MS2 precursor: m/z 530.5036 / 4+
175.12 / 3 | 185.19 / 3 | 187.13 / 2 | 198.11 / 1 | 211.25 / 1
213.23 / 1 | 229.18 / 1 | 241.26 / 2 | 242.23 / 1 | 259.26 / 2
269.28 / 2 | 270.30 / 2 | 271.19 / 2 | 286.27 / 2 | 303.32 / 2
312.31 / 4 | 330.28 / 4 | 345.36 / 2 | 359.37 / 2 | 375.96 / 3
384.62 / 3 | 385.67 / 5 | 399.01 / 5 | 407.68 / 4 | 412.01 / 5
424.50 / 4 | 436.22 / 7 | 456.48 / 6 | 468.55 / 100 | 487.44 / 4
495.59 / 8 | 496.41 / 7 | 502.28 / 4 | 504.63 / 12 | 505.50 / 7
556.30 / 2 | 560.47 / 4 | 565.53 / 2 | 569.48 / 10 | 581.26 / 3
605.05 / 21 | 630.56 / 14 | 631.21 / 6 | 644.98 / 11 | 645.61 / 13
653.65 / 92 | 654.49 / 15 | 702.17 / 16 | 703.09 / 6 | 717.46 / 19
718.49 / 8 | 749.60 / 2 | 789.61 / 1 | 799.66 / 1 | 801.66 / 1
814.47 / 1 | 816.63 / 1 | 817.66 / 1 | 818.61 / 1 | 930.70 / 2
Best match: [+27.9949]-ASGDKETPPAEGEGHEAPIAK
How sure: likely, 65%
Could also be: AS[+27.9949]GDKETPPAEGEGHEAPIAK - long shot, 20%; none of these - long shot, 15%
Protein match: SH3 and PX domain-containing protein 2A (SH3PXD2A, Q5TCZ1); Residues: 355-375; Organism: Homo sapiens
Labelled peaks (best match):
y10^2+: 504.63
y11^2+: 569.48
y12^2+: 605.05
y13^2+: 653.65
y14^2+: 702.17
y14^3+: 468.55
b2: 187.13
b7: 717.46
b8^2+: 407.68
b11^2+: 556.30
b7 M+1: 718.49

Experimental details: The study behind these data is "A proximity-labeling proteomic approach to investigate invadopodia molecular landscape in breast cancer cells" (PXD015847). organism=Homo sapiens. Conditions of this sample: strain: MDA-MB-231; material: cells; extract: avidin pulldown of biotinylated proteins. Proteins were cut into peptides with trypsin. Acquisition was done on LTQ Orbitrap Velos. The fragment scans are low resolution (about ±0.5 m/z).